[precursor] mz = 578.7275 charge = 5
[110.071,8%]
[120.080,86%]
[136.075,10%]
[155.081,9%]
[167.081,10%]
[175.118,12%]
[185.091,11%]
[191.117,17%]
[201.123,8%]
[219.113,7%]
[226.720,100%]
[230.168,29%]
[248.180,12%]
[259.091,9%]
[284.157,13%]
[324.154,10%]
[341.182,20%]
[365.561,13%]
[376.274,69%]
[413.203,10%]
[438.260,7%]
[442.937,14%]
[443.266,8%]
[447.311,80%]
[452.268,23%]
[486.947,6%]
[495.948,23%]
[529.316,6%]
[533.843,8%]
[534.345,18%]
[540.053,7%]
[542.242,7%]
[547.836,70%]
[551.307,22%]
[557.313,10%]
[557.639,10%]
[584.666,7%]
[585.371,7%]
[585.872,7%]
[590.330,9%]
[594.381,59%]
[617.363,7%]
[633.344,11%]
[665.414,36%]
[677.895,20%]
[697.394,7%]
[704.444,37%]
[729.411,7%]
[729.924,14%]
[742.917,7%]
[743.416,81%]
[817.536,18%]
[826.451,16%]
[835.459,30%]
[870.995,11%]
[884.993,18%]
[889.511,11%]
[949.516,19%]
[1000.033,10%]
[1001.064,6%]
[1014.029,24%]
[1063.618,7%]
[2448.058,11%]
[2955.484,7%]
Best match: (+229.16)-AHEAVK(+229.16)PYMPSVEEVVAFAK(+229.16), 0.99
Monoisotopic mass: 2888.6079 Da
Matched intensity: 66%
Cleavages seen: 13 of 19
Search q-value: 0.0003
Order not shown by the fragments: A1-H2, A4-K6, P7-Y8, P10-S11
Peak annotations: {"y1 +K(+229.16)": 376.27, "y2 +A": 447.31, "y3 +F": 594.38, "y4 +A": 665.41, "b2 +(+229.16)-AH": 438.26, "b3^2 +E": 284.16, "b6^2 +AVK(+229.16)": 547.84, "b6^3": 365.56, "b8^2 +PY": 677.90, "b8^3": 452.27, "b9^2 +M": 743.42, "b9^3": 495.95, "b11^2 +PS": 835.46, "b11^3": 557.31, "b12^2 +V": 884.99, "b12^3": 590.33, "b13^2 +E": 949.52, "b13^3": 633.34, "b14^2 +E": 1014.03, "b11-18^2": 826.45, "internal-PS-18": 167.08, "internal-PS": 185.09, "internal-AF-28": 191.12, "internal-AF": 219.11, "internal-EE": 259.09, "internal-PSVE": 413.20, "internal-PSVEE": 542.24, "immonium H": 110.07, "immonium F": 120.08, "immonium Y": 136.08, "tag ion": 230.17, "b11^3 M+1": 557.64}

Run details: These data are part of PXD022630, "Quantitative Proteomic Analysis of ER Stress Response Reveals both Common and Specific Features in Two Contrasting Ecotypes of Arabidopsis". The specimen is from Arabidopsis thaliana. Experimental condition: material: whole seedlings. The peptides come from proteins digested with trypsin. These are HCD spectra acquired on Q Exactive.